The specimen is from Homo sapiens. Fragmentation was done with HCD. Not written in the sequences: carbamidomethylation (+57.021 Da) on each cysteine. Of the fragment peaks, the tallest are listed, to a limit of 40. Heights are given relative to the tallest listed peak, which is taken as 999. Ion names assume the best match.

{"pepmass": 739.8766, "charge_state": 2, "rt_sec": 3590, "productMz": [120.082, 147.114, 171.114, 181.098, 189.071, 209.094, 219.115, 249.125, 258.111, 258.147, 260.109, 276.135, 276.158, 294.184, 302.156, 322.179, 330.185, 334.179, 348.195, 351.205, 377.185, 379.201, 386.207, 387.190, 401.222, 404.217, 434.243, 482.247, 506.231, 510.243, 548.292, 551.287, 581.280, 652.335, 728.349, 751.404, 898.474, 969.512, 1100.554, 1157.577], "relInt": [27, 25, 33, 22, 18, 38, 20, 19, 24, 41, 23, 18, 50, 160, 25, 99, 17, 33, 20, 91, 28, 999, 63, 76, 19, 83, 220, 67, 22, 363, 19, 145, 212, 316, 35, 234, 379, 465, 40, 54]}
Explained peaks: 379.201 is b4+ | 969.512 is y8+ | 898.474 is y7+ | 510.243 is b5+ | 652.335 is y5+ | 751.404 is y6+ | 581.280 is b6+ | 294.184 is a3+ | 551.287 is y4+ | 322.179 is b3+ | 351.205 is a4+ | 404.217 is y3+ | 387.190 is y3-NH3+ | 482.247 is a5+ | 386.207 is y3-H2O+ | 1157.577 is y10+ | 276.158 is y2+ | 258.147 is y2-H2O+ | 1100.554 is y9+ | 209.094 is b2+ | 728.349 is b7+ | 171.114 is LG internal | 377.185 is TFQ internal | 120.082 is Imm-F | 302.156 is LGM internal | 147.114 is y1+ | 258.111 is QE internal | 260.109 is GMA internal | 506.231 is TFQE internal | 181.098 is a2+ | 348.195 is FVT internal | 219.115 is AF internal | 249.125 is TF internal | 276.135 is FQ internal | 189.071 is GM internal | 330.185 is FVT-H2O internal
Putative IDs:
  (-17.03)-QPLGMAFVTFQEK | secure
PTMs: cyclisation to pyroglutamate on the N-terminus | Elemental formula: C69H103N15O19S | Calculated monoisotopic mass: 1477.7275 Da | Error: +7.5 ppm | Matched intensity: 94% | Bonds covered: 11 of 12 | Protein: Mechanosensitive cation channel TMEM63A (TMEM63A, O94886) | Residues the ladder does not order: Q1-P2